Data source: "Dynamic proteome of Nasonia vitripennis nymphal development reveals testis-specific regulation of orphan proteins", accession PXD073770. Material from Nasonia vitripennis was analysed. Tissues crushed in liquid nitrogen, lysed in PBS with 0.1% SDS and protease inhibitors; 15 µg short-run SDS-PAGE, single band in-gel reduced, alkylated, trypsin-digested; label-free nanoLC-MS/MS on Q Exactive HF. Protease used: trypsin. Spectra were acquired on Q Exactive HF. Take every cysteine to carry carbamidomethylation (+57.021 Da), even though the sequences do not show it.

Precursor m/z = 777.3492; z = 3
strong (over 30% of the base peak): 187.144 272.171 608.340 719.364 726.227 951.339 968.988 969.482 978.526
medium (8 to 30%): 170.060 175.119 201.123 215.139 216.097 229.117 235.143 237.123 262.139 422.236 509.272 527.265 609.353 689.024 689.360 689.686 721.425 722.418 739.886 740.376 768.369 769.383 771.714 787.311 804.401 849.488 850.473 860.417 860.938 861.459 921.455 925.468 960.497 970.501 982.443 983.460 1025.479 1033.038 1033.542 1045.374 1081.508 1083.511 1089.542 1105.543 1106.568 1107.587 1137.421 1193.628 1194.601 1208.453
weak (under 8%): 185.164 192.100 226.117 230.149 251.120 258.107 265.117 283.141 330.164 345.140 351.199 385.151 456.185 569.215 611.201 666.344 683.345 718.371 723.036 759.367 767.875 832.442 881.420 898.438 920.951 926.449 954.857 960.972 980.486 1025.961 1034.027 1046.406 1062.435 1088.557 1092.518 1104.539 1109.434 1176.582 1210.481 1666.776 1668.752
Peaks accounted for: y3 +GFK 351.199 | y4 +A 422.236 | y5 +S 509.272 | y6 +V 608.340 | y7 +I 721.425 | y8 +Q 849.488 | y9 +E 978.526 | y10 +Q 1106.568 | y11 +S 1193.628 | y15^2 860.417 | b5 611.201 | b6 +D 726.227 | b8 +PQ 951.339 | b9 +W 1137.421 | b9^2 569.215 | y8-NH3 832.442 | y9-H2O 960.497 | y10-H2O 1088.557 | y10-NH3 1089.542 | y11-NH3 1176.582 | a9 1109.434 | internal SAG 216.097 | internal SQE 345.140
Peptide call: DDENHDPQWSQEQIVSAGFK
Conf.: 0.99
PTMs: none
Molecular formula: C100H144N28O37
Calculated mass: 2329.0247 Da
Matched intensity: 26%
Bond coverage: 12 of 19
Measured neutral mass: 2329.026 Da
Order not fixed by the main ion series: D1-H5, P7-Q8, G18-K20